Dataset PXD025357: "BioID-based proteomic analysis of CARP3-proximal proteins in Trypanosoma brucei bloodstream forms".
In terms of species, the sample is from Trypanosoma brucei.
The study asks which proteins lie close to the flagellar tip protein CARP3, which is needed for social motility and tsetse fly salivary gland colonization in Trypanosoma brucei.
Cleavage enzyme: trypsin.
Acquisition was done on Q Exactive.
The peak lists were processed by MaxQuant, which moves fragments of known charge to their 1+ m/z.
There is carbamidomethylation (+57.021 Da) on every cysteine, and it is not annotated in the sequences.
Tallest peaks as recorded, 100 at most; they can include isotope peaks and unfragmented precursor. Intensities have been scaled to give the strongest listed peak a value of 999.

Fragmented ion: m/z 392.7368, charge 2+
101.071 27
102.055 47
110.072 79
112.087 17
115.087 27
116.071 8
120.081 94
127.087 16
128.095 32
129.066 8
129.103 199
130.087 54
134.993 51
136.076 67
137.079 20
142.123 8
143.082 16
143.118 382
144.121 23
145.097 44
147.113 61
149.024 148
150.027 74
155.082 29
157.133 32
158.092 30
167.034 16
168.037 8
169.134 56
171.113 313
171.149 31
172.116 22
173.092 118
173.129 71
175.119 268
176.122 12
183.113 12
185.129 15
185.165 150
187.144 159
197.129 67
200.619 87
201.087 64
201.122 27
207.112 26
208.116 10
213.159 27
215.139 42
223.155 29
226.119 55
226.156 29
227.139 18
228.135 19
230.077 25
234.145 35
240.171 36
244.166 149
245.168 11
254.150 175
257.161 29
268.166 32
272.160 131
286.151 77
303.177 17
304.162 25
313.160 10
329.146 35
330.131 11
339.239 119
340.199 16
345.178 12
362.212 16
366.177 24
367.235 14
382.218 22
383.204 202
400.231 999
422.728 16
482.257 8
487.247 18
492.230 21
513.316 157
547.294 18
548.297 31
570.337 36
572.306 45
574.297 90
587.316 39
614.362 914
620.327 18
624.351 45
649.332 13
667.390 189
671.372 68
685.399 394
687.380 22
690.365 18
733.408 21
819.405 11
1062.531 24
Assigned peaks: 101.071 Q immonium; 112.087 R-NH3 immonium; 143.118 a2; 144.121 a2 isotope; 145.097 internal-AT-CO; 155.082 internal-AT-H2O; 158.092 y1-NH3; 171.113 b2; 172.116 b2 isotope; 173.092 internal-AT; 175.119 y1; 176.122 y1 isotope; 187.144 internal-TI-CO; 197.129 internal-TI-H2O; 215.139 internal-TI; 226.119 internal-PQ; 244.166 a3; 245.168 a3 isotope; 254.150 b3-H2O; 257.161 y4^2; 272.160 b3; 286.151 y2-NH3; 303.177 y2; 367.235 b4-H2O; 382.218 y3-H2O; 383.204 y3-NH3; 400.231 y3; 513.316 y4; 614.362 y5; 667.390 y6-H2O; 685.399 y6
Match: VATIPQR
Estimated probability: 0.99
Modified residues: none | Precursor mass error: -1.6 ppm | Explained intensity: 65% | Bonds covered: 6 of 6 | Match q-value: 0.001 | From protein: fumarate reductase (NADH) (Tb05.28F8.440, Q57W39) | Protein positions: 793-799 | Organism: Trypanosoma brucei | Measured neutral mass: 783.459 Da | Residues the ladder does not order: none